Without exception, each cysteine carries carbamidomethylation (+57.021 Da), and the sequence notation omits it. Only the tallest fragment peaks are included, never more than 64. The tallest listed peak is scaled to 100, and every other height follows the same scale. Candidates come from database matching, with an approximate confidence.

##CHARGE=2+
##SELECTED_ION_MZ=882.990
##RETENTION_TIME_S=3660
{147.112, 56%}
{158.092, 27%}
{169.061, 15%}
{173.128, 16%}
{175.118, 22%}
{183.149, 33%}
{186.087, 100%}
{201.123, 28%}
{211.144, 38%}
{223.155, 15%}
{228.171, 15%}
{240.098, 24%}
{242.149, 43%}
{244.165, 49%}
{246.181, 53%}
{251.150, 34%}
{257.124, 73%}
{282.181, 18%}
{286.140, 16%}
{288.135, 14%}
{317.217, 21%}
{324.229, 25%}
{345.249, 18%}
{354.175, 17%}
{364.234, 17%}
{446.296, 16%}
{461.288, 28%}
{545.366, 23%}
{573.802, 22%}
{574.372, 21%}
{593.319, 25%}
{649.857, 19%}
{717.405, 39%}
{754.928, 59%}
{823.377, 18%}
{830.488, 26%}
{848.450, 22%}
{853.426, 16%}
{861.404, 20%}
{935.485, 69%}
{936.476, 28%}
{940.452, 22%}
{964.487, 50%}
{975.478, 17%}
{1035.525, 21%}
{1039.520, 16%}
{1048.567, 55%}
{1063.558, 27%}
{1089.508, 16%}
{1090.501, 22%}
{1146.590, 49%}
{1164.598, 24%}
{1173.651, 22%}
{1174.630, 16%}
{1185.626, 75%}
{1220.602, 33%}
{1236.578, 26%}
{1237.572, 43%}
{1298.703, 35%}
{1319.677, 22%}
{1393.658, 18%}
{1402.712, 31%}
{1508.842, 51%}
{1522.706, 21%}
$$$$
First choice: NAAPILHLSGMDVTVVK, 99%
Modifications: none
Formula: C78H133N21O23S
Matched intensity: 65%
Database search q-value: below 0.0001
Precursor neutral mass: 1763.965 Da
What each peak is:
147.112 → y(1)
158.092 → a(2)
169.061 → b(2)-NH3
173.128 → internal-LS-CO
183.149 → internal-PI-CO
186.087 → b(2)
201.123 → internal-LS
211.144 → internal-PI
223.155 → internal-LH-CO
228.171 → y(2)-H2O
240.098 → b(3)-NH3
246.181 → y(2)
251.150 → internal-LH
257.124 → b(3)
282.181 → internal-API
324.229 → internal-PIL
345.249 → y(3)
354.175 → b(4)
364.234 → internal-ILH
446.296 → y(4)
461.288 → internal-PILH
545.366 → y(5)
574.372 → internal-PILHL
593.319 → y(11)++
649.857 → y(12)++
717.405 → b(7)
754.928 → y(14)++
830.488 → b(8)
848.450 → y(8)
935.485 → y(9)
1048.567 → y(10)
1185.626 → y(11)
1220.602 → b(12)
1298.703 → y(12)
1319.677 → b(13)
1402.712 → b(14)-H2O
1508.842 → y(14)

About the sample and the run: The specimen is from Zalophus californianus. Experimental condition: material: cerebrospinal fluid; setting: stranded animals in rehabilitation, collected post-mortem. The proteins were cleaved with trypsin. Acquisition was done on Orbitrap Fusion Lumos.